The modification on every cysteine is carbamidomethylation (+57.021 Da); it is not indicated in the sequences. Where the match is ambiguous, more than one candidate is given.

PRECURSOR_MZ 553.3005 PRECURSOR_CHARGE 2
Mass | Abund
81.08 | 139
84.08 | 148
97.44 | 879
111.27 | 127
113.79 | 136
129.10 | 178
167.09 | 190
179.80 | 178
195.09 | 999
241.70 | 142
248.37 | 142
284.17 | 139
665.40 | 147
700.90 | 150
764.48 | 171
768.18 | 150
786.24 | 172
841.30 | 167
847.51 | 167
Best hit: GHM(+15.99)VGKPVHK (prob. 90%)
Chemical formula: C48H80N16O12S; Calculated monoisotopic mass: 1104.5862 Da; Mass error: +0.2 ppm; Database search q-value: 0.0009; Protein: Connector enhancer of kinase suppressor of ras 2 (Cnksr2, Q80YA9); Organism: Mus musculus; Stretches of unproven order: G1-H2, G5-V8, H9-K10
Fragment assignments:
m/z 284.17: y2
m/z 665.40: y6
m/z 764.48: y7
m/z 195.09: b2
m/z 129.10: y1-H2O
m/z 847.51: y8-CH4SO
m/z 167.09: a2
m/z 84.08: immonium K-NH3

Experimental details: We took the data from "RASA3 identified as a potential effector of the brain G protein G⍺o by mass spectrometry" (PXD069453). Source organism: Mus musculus. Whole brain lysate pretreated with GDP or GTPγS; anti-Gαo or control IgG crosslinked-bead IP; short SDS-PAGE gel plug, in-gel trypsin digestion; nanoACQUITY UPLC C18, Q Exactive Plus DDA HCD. Sample details: material: whole brain lysate immunoprecipitate; treatment: anti-Gαo IP, GTPγS; dose: 100 µM nucleotide; extract: gel plug in-gel tryptic digest. Digest: trypsin. Mass spectrometer: Q Exactive Plus. Fragmentation method: HCD.